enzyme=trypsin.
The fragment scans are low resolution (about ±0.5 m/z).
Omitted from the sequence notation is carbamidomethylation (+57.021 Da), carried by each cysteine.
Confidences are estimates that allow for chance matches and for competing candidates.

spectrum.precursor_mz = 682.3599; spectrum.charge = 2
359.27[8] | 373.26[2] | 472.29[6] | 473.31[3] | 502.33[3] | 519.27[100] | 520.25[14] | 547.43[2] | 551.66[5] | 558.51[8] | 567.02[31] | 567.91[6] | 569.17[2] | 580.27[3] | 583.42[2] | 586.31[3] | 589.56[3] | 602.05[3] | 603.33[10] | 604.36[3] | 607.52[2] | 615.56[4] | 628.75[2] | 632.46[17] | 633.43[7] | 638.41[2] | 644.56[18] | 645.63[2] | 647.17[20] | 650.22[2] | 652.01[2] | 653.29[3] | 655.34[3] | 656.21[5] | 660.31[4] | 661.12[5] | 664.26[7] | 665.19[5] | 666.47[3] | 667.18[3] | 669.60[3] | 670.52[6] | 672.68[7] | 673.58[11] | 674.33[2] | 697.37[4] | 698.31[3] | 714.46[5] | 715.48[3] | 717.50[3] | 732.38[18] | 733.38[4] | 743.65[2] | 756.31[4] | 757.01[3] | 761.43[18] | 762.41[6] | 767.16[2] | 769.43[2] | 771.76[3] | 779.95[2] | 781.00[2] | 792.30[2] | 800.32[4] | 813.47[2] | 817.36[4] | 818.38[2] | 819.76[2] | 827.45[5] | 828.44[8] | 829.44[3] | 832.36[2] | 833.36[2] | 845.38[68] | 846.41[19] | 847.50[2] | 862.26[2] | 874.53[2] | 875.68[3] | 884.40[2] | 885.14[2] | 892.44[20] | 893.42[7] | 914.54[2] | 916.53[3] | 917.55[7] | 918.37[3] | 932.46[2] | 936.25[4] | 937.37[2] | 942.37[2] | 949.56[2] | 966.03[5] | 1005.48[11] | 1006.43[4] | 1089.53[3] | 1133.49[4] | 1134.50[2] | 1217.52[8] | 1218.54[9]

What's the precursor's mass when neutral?
By the relation M = (m/z − 1.00728) × 2, M is 1362.705 Da.

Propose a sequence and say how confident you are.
{"VMQLMEIPFQK": "99%"}

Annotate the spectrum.
y_4 519.27; b_7 845.38; y_9++ 567.02; y_7 892.44; b_7 isotope 846.41; y_6 761.43; b_6 732.38; y_5 632.46; y_4 isotope 520.25; p-H2O++ 673.58; y_8 1005.48; b_5 603.33; b_10 1217.52; y_9-H2O++ 558.51; b_7-NH3 828.44; y_7 isotope 893.42; y_5 isotope 633.43; b_4 472.29; y_6 isotope 762.41; b_7-H2O 827.45; y_8 isotope 1006.43; b_6 isotope 733.38; b_5-NH3 586.31; b_5 isotope 604.36; b_7-NH3 isotope 829.44; b_4 isotope 473.31; b_9 1089.53

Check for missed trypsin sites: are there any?
The peptide contains none.

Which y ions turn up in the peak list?
y4, y5, y6, y7, y8 and y9.

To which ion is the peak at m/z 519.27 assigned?
Peak at m/z 519.27, assigned y_4: the last 4 residues (PFQK), charge 1+.